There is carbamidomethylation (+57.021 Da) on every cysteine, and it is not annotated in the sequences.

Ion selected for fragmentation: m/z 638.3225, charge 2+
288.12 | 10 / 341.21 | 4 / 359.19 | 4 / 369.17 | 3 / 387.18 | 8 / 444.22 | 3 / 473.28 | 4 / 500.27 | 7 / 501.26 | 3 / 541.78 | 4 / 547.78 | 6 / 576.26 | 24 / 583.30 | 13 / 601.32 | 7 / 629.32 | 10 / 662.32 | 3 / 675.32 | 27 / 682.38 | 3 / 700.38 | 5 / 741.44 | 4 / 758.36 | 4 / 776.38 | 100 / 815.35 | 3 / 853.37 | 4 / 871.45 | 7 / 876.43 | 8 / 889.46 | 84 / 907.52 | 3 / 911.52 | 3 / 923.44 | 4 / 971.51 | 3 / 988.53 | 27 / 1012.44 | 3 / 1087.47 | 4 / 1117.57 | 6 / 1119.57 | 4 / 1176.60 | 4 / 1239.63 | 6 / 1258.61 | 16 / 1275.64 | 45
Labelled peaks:
576.26 y5
675.32 y6
776.38 y7
889.46 y8
988.53 y9
1117.57 y10
288.12 b3
387.18 b4
500.27 b5
601.32 b6
700.38 b7
758.36 y7-H2O
871.45 y8-H2O
971.51 y9-NH3
369.17 b4-H2O
583.30 b6-H2O
682.38 b7-H2O
359.19 a4
629.32 p-H2O^2+
1275.64 p
Call: TGEVLTVDEQGK - confident
Formula: C53H90N14O22
Taxon: Periconia digitata
Precursor neutral mass: 1274.630 Da
Residues the ladder does not order: T1-G2, D8-K12

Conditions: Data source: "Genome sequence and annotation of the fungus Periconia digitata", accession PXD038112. organism=Periconia digitata. The sample: strain: Y3 (CNCM I-4278); material: mycelium. For digestion, trypsin was used. Note that the instrument was timsTOF Pro.